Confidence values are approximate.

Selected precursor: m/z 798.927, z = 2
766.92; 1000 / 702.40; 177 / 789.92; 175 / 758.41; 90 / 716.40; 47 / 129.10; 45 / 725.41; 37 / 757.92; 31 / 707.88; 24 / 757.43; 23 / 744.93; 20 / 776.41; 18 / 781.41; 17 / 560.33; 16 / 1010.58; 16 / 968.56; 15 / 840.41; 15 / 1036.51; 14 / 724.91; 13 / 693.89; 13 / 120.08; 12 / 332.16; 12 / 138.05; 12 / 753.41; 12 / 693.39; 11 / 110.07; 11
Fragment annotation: immonium H 110.07 | immonium F 120.08 | b3 332.16 | b13-NH3++ 707.88 | b13++ 716.40 | b7 757.43 | parent-CH4SO++ 766.92 | y7-CH4SO 776.41 | parent-H2O++ 789.92 | y7 840.41 | b9 1010.58 | y9-NH3 1036.51
Proposed peptide: FPSIVGRPRHQGVM[Oxidation]
Reliability: fairly confident, 90%
Mods: oxidation on M14
Chemical formula: C70H113N23O18S
Intensity explained: 73%
Cleavages seen: 4 of 13
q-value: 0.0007
Observed mass: 1595.839 Da
Order not shown by the fragments: F1-S3, I4-R7, P8-R9, H10-V13

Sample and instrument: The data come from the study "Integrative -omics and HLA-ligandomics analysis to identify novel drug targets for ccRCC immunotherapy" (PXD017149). The sample originates from Homo sapiens. Conditions of this sample: material: tumor tissue; clinical group: clear cell renal cell carcinoma; extract: HLA class II peptides (Tü39 and L243 immunoprecipitation). The workflow contained no protease digestion step. Acquisition: HCD on LTQ Orbitrap.